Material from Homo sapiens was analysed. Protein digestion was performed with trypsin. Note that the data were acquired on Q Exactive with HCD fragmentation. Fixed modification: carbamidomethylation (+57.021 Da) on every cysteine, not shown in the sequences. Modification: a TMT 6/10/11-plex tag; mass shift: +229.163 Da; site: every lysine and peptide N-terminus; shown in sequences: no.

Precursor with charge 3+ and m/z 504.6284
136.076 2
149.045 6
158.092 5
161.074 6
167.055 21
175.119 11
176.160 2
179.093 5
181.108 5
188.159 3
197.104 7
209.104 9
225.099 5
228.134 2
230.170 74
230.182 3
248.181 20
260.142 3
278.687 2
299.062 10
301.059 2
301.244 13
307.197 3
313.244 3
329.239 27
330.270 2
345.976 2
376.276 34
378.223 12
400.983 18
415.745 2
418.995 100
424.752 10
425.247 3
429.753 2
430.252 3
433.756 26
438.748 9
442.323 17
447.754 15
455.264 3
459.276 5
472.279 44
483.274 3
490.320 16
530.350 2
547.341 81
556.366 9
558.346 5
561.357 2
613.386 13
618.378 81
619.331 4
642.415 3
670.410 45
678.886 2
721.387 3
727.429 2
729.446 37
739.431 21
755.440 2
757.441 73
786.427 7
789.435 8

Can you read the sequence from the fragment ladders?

The precursor at m/z 504.6284 with charge 3+ has a neutral mass of 1510.863 Da.

The y ions, taken from the C-terminus, build up from water plus a proton (19.018):
y1 376.276: +357.258 = K(+229.16)
y2 490.320: +114.044 = N
y3 547.341: +57.021 = G
y4 618.378: +71.037 = A
y5 755.440: +137.062 = H
Last y ion to whole peptide (MH+): 756.43 = a gap that this step does not resolve

Start at 1.007 (a proton) and follow the b series from the N-terminus:
b1 329.239: +328.232 = V with the terminal +229.16
b2 442.323: +113.084 = L/I
b3 556.366: +114.043 = N
b4 613.386: +57.020 = G
b5 670.410: +57.024 = G
b6 757.441: +87.031 = S

matched_peptide = VINGGSHAGNK; calculated_mass = 1510.862 Da. Note that the steps do not separate L from I.

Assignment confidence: 99%
Peak identities: 547.34 -> y3, 618.38 -> y4, 230.17 -> intact tag, 757.44 -> b6, 670.41 -> b5, 729.45 -> a6, 376.28 -> y1, 329.24 -> b1, 739.43 -> b6-H2O, 442.32 -> b2, 490.32 -> y2, 447.75 -> b7^2, 301.24 -> a1, 613.39 -> b4, 378.22 -> y5^2, 556.37 -> b3, 209.10 -> internal-HA, 438.75 -> b7-H2O^2, 197.10 -> internal-SH-CO, 181.11 -> internal-HA-CO, 225.10 -> internal-SH, 483.27 -> b8^2, 642.42 -> a5, 755.44 -> y5, 228.13 -> internal-IN